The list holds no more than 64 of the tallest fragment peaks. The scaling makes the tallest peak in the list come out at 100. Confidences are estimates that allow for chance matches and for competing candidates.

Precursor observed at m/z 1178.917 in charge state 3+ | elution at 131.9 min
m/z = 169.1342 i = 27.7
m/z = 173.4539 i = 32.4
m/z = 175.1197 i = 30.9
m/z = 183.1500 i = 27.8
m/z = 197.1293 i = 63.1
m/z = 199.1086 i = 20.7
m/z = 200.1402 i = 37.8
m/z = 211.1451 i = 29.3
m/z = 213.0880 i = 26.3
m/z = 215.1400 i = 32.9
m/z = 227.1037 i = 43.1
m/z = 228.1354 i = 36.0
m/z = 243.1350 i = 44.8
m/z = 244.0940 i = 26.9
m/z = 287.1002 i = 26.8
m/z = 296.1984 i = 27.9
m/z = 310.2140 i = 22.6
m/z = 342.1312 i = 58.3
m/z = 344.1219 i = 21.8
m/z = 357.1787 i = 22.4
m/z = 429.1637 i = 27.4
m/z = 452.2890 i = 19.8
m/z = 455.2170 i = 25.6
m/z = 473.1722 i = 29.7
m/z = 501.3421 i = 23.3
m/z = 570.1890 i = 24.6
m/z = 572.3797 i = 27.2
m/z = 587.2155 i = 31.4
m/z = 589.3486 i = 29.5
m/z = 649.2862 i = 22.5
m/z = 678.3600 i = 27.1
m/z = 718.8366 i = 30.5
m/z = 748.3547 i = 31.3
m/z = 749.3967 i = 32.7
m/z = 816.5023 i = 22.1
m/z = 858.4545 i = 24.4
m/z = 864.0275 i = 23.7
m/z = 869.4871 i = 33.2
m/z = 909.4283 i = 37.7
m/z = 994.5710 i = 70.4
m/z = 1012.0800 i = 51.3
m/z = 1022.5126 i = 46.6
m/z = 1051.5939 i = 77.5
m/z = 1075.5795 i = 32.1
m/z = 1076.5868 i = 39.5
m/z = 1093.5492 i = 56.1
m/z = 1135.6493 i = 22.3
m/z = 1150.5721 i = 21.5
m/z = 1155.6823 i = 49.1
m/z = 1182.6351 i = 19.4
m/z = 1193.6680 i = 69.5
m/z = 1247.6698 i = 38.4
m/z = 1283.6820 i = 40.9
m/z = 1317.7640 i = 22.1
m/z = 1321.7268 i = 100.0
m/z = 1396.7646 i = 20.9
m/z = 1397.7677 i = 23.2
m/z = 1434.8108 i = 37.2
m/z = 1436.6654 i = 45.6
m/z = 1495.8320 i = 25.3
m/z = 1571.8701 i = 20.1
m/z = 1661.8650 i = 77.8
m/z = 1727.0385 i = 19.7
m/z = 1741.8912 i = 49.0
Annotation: 1093.5492 is b11, 1155.6823 is y10, 1741.8912 is y15, 1022.5126 is b10, 1436.6654 is b16, 909.4283 is b9, 749.3967 is b8, 587.2155 is PEMDN internal, 718.8366 is b16^2, 473.1722 is PEMD internal, 572.3797 is y5, 678.3600 is b7, 244.0940 is b3, 287.1002 is GGGD internal, 455.2170 is b9^2, 501.3421 is y4, 357.1787 is b4, 816.5023 is y7, 1150.5721 is b12
Best hit: AGDLALHAC[Carbamidomethyl]IAGGGDGIMIPEMDNPIEMLALQLK
Confidence: 90%
Competing matches: nothing close
PTMs: carbamidomethylation on C9; Elemental formula: C152H252N40O48S4; Monoisotopic mass: 3533.7391 Da; Intensity explained: 28%; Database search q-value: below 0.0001; Source protein: ATP-dependent 6-phosphofructokinase (pfkA, Q8RG98); Protein positions: 175-208; Residues the ladder does not order: A1-D3, A5-H7, G13-G16, I17-I19, P20-N24, P25-E27, M28-L29, L31-K34
Probably co-isolated: DLYGAEVIVITMGPPQAEAILR [z=2] - 175.1197 is y1, 649.2862 is b6, 748.3547 is b7, 994.5710 is y9, 1051.5939 is y10, 1182.6351 is y11, 1283.6820 is y12, 1396.7646 is y13, 1495.8320 is y14

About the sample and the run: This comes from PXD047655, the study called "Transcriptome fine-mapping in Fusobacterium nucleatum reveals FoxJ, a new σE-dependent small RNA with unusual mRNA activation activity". Organism(s): Fusobacterium nucleatum subsp. nucleatum ATCC 23726. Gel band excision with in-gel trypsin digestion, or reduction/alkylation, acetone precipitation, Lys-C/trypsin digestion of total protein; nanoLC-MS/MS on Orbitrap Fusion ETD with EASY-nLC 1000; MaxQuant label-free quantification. Experimental condition: strain: ATCC 23726; material: cells; genome: NZ_CP028109.1. Proteolytic enzyme: trypsin. Mass spectrometer Orbitrap Fusion, fragmentation HCD.